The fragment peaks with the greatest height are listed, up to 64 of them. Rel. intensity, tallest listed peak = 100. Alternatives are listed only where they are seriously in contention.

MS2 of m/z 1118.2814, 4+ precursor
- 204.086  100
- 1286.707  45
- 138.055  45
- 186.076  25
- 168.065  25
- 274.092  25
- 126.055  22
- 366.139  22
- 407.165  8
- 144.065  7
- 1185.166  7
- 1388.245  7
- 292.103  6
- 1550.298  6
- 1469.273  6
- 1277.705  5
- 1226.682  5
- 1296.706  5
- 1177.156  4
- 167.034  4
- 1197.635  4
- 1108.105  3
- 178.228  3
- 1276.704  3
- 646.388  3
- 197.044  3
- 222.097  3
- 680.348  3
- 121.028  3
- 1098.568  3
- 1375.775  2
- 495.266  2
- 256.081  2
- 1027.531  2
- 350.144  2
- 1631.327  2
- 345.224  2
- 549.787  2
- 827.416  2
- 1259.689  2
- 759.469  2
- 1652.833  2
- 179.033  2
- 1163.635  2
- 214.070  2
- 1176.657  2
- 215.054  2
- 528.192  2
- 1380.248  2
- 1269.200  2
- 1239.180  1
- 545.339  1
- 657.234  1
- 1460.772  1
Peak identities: 138.055 -> HexNAc fragment oxonium | 144.065 -> HexNAc fragment oxonium | 168.065 -> HexNAc-2H2O oxonium | 186.076 -> HexNAc-H2O oxonium | 204.086 -> HexNAc oxonium | 274.092 -> NeuAc-H2O oxonium | 292.103 -> NeuAc oxonium | 345.224 -> y3 | 366.139 -> HexHexNAc oxonium | 495.266 -> b4 | 528.192 -> Hex2HexNAc oxonium | 545.339 -> y5 | 549.787 -> b10^2 | 646.388 -> y6 | 657.234 -> HexHexNAcNeuAc oxonium | 680.348 -> b6 | 759.469 -> y7 | 827.416 -> b7 | 1027.531 -> b9 | 1098.568 -> b10 | 1185.166 -> Y0^2 | 1197.635 -> b11 | 1286.707 -> Y1^2 | 1296.706 -> b12 | 1388.245 -> Y2^2 | 1469.273 -> Y3^2 | 1550.298 -> Y4^2 | 1631.327 -> Y5^2
Call: TKQHGQFSLAVVSLNITSLGLR carrying about 2101 Da of N-glycan of unsettled composition (confidence 90%)

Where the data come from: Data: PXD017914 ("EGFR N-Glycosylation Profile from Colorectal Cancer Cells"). In terms of species, the sample is from Homo sapiens. The digestion used trypsin. Instrument: Orbitrap Fusion, HCD.